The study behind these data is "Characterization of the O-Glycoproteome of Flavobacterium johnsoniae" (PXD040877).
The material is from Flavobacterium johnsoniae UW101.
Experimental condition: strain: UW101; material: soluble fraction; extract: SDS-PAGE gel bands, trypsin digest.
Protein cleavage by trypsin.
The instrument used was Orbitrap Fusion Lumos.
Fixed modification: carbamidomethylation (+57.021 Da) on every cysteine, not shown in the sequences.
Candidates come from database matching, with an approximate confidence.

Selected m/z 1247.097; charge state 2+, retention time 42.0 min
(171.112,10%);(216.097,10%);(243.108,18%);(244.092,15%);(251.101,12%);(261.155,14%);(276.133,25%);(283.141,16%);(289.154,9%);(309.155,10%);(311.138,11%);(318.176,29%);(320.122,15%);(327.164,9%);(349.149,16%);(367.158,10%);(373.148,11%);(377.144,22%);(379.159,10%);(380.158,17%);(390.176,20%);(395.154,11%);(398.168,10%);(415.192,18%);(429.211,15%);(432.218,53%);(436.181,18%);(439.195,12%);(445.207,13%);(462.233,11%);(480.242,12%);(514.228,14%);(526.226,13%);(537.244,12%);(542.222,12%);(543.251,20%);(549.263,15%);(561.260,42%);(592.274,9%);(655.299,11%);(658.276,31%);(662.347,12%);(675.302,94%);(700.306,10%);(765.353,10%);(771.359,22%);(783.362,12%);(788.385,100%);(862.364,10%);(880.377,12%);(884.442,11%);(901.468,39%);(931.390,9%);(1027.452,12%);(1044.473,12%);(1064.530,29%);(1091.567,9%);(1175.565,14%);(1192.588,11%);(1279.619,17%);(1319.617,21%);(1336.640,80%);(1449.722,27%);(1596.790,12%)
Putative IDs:
#1 IGSSYFQNFIGSQYILNENGNK, probability 0.99
Mods: none
Explained intensity: 80%
Backbone bonds with an ion: 16 of 21
Observed mass: 2492.179 Da
Identified fragments: 171.112 [b2], 216.097 [internal SQ], 243.108 [internal QN], 244.092 [internal NE], 251.101 [internal SY], 261.155 [y2], 276.133 [internal FQ], 283.141 [internal YF-CO], 311.138 [internal YF], 318.176 [y3], 327.164 [b4-H2O], 379.159 [internal SQY], 380.158 [internal SYF-H2O], 390.176 [internal FQN], 395.154 [internal GSSY], 398.168 [internal SYF], 415.192 [y4-NH3], 432.218 [y4], 436.181 [internal GSQY], 439.195 [internal YFQ], 526.226 [internal SYFQ], 537.244 [internal FQNF], 543.251 [y5-H2O], 561.260 [y5], 655.299 [b6], 658.276 [y6-NH3], 675.302 [y6], 765.353 [b7-H2O], 771.359 [y7-NH3], 783.362 [b7], 788.385 [y7], 880.377 [b8-NH3], 884.442 [y8-NH3], 901.468 [y8], 1027.452 [b9-NH3], 1044.473 [b9], 1064.530 [y9], 1175.565 [y10-NH3], 1192.588 [y10], 1279.619 [y11], 1319.617 [y12-NH3], 1336.640 [y12], 1449.722 [y13], 1596.790 [y14]